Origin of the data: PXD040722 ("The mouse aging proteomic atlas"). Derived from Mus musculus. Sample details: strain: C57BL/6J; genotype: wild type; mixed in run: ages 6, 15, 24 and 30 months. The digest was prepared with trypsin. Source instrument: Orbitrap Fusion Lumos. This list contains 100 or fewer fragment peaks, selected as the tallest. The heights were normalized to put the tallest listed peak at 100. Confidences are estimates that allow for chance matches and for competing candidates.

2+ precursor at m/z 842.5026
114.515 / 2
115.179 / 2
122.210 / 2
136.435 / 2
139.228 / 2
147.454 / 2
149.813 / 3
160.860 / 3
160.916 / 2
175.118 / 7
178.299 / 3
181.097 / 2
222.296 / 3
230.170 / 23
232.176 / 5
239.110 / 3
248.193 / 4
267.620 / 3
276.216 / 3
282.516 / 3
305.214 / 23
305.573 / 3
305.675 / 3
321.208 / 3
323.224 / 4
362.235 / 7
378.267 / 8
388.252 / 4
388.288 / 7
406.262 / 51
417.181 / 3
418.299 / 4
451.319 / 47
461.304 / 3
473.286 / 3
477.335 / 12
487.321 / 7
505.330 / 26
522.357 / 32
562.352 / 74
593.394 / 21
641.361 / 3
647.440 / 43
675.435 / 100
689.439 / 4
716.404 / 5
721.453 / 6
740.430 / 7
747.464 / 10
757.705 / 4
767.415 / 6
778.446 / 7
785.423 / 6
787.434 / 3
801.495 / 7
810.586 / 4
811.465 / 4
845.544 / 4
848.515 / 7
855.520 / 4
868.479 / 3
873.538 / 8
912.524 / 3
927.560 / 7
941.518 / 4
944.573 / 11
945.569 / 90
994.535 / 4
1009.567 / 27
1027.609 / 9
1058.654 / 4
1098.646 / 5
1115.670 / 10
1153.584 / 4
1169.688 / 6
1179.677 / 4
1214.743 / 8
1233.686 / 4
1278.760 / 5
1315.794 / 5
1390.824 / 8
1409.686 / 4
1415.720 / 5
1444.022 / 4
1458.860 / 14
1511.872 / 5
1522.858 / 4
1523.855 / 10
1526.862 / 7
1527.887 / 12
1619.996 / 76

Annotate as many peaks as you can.
y1 +K[TMTpro] (451.319), y2 +A (522.357), y3 +A (593.394), y4 +M[Oxidation] (740.430), y5 +A (811.465), y7 +PT (1009.567), y9 +GL (1179.677), b1 +[TMTpro]-T (406.262), b2 +V (505.330), b3 +G (562.352), b4 +L (675.435), b6 +PT (873.538), b7 +A (944.573), b10 +M[Oxidation]AA (1233.686), y5-CH4SO (747.464), y6-CH4SO (848.515), y7-CH4SO (945.569), y8-CH4SO (1058.654), y9-CH4SO (1115.670), y10-CH4SO (1214.743), b2-H2O (487.321), b6-H2O (855.520), b8-CH4SO (1027.609), b9-CH4SO (1098.646), b10-CH4SO (1169.688), a1 (378.267), a2 (477.335), a4 (647.440), a6 (845.544), int PTAM[Oxidation] (417.181), tag ion (305.214)

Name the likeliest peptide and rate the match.
[TMTpro]-TVGLPTAM[Oxidation]AAK[TMTpro]
Match confidence: 99%

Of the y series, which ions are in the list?
y1, y2, y3, y4, y5, y7 and y9.